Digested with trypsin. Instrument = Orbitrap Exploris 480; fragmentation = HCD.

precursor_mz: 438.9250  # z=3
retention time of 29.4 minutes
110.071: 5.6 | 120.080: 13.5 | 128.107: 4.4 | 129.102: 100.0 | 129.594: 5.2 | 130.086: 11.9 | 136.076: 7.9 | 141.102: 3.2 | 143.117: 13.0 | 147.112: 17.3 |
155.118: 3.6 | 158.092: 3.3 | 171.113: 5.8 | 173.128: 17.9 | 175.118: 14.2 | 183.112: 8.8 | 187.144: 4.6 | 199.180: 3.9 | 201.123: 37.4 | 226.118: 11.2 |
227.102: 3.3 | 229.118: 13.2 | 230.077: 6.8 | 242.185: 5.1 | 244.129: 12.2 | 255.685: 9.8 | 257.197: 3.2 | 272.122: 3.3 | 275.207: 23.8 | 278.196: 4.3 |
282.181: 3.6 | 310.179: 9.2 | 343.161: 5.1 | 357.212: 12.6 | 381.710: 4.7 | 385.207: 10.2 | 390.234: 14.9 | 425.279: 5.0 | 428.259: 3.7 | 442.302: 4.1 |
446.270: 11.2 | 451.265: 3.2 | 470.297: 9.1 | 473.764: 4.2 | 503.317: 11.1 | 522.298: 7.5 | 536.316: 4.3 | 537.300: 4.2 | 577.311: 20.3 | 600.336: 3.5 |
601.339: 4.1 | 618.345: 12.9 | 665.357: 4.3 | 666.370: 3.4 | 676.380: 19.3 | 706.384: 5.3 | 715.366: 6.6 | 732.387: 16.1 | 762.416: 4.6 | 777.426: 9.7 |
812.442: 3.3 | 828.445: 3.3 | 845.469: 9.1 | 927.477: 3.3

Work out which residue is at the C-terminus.
Lysine (K).

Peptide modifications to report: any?
No, nothing to report.

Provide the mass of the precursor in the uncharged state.
1313.753 Da [(m/z − 1.00728) × 3].

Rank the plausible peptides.
LKDLLNDIDKK
Confidence in the match: 0.99

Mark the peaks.
147.112	y1
275.207	y2
390.234	y3
503.317	y4
618.345	y5
732.387	y6
845.469	y7
601.339	y10^2
242.185	b2
357.212	b3
470.297	b4
812.442	b7
129.102	y1-H2O
130.086	y1-NH3
257.197	y2-H2O
129.594	y2-NH3^2
600.336	y5-H2O
715.366	y6-NH3
828.445	y7-NH3
442.302	a4
343.161	LND internal

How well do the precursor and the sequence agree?
The error is -1.7 ppm relative to the theoretical m/z of 438.9258.

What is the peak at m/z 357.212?
Peak m/z 357.212 -> b3: the first 3 residues (LKD), charge 1+.

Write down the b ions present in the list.
b2, b3, b4 and b7.